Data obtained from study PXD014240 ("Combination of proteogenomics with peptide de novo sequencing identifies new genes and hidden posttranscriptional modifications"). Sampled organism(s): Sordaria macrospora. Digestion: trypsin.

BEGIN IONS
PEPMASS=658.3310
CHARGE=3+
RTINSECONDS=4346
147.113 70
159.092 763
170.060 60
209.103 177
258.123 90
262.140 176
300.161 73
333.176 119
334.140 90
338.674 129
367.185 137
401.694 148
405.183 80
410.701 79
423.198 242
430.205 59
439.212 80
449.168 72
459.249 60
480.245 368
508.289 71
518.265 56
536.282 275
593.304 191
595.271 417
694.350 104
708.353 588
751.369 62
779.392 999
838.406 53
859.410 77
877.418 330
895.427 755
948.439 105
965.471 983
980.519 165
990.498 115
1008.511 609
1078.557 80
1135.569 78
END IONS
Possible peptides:
- HAVDIGTGSGLWAIDFADK (prob. 99%)
PTMs: none
Share of listed intensity explained: 94%
From protein: Methyltransferase (SMACR_01942, A0A8S8ZGM6)
Position in protein: 165-183
Protein's organism: Sordaria macrospora
Order not fixed by the main ion series: H1-A2, V3-D4
Matched peaks:
- y1, 147.113
- imm W, 159.092
- b2, 209.103
- int(WA), 258.123
- y2, 262.140
- y3, 333.176
- int(DFA), 334.140
- b7-18(2+), 338.674
- b8-18(2+), 367.185
- b4-18, 405.183
- b9-18(2+), 410.701
- b4, 423.198
- b10-18(2+), 439.212
- int(DFAD), 449.168
- y4, 480.245
- a5, 508.289
- b5, 536.282
- b6, 593.304
- y5, 595.271
- b7, 694.350
- y6, 708.353
- b8, 751.369
- y7, 779.392
- b9, 838.406
- b10-18, 877.418
- b10, 895.427
- y8-17, 948.439
- y8, 965.471
- a11, 980.519
- b11-18, 990.498
- b11, 1008.511
- y9, 1078.557
- y10, 1135.569